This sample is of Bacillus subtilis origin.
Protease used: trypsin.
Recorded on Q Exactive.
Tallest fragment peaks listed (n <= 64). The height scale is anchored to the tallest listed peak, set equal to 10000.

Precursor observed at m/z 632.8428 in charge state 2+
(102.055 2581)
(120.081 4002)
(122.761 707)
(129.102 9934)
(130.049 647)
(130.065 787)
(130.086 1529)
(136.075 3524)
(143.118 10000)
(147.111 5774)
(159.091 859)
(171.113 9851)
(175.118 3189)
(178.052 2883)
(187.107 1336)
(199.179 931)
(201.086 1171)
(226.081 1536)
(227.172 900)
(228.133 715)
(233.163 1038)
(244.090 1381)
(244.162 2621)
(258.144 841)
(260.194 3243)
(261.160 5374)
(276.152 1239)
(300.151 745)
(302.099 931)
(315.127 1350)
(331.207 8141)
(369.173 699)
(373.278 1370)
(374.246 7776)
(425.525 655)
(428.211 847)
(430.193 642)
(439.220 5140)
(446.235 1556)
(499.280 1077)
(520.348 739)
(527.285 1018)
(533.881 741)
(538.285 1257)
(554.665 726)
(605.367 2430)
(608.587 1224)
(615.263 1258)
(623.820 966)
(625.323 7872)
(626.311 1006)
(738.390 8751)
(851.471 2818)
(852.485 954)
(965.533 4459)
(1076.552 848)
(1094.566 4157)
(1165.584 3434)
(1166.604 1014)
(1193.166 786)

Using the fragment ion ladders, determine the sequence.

The 2+ precursor at m/z 632.8428 corresponds to a neutral mass of 1263.671 Da.

y series (read from the C-terminus; start 19.018, water plus a proton):
y1 147.111: +128.093 = K
y2 276.152: +129.041 = E
y3 439.220: +163.068 = Y
y4 538.285: +99.065 = V
y5 625.323: +87.038 = S
y6 738.390: +113.067 = L/I
y7 851.471: +113.081 = L/I
y8 965.533: +114.062 = N
y9 1094.566: +129.033 = E
y10 1165.584: +71.018 = A
Beyond the last y ion, up to the whole peptide (MH+): 99.09 = V

Stepping through the b ions from the N-terminus, beginning from a proton (1.007):
b2 171.113: +170.106 = a gap consistent with A + V, or G + L/I
b3 300.151: +129.038 = E
b5 527.285: +227.134 = a gap consistent with A + R, or L/I + N, or Q + V

It matches VAENLLSVYEK, which is 1263.671 Da by calculation. These steps cannot tell L from I.

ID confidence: almost certain, 99%
Assignments: 147.111 y1; 276.152 y2; 439.220 y3; 538.285 y4; 625.323 y5; 738.390 y6; 851.471 y7; 965.533 y8; 1094.566 y9; 1165.584 y10; 171.113 b2; 300.151 b3; 527.285 b5; 129.102 y1-H2O; 130.086 y1-NH3; 258.144 y2-H2O; 1076.552 y9-H2O; 143.118 a2; 187.107 internal-SV; 201.086 internal-AE; 226.081 internal-EN-H2O; 228.133 internal-NL; 244.090 internal-EN; 315.127 internal-AEN; 428.211 internal-AENL; 102.055 immonium E; 136.075 immonium Y